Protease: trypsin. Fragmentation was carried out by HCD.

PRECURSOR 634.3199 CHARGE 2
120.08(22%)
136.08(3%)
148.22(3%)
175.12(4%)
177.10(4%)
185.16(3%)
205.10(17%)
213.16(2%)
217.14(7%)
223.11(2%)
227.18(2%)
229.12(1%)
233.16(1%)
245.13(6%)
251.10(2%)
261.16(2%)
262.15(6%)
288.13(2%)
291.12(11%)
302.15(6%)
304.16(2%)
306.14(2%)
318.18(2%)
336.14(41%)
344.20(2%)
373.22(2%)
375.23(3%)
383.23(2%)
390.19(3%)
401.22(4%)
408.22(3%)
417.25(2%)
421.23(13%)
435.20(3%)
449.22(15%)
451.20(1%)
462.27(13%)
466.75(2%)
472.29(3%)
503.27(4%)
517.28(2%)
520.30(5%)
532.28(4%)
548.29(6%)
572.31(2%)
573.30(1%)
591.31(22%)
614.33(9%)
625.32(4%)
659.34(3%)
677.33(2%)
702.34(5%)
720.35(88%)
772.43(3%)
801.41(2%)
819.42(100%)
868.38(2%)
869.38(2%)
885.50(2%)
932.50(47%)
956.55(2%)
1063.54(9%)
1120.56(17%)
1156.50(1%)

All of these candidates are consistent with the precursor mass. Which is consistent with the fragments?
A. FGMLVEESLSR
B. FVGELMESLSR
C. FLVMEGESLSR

Answer: A, FGMLVEESLSR.

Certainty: 0.99
Fragment assignments: 819.42 = y7, 720.35 = y6, 932.50 = y8, 336.14 = b3, 120.08 = immonium F, 591.31 = y5, 205.10 = b2, 1120.56 = y10, 449.22 = b4, 421.23 = a4, 462.27 = y4, 1063.54 = y9, 217.14 = ML-CO internal, 245.13 = ML internal, 302.15 = GML internal, 548.29 = b5, 262.15 = y2, 520.30 = a5, 702.34 = y6-H2O, 175.12 = y1, 532.28 = y9++, 625.32 = prec-H2O++, 401.22 = GMLV internal, 177.10 = a2, 375.23 = y3, 185.16 = LV-CO internal, 213.16 = LV internal, 801.41 = y7-H2O, 466.75 = y8++, 677.33 = b6, 344.20 = MLV internal, 573.30 = y5-H2O, 229.12 = VE internal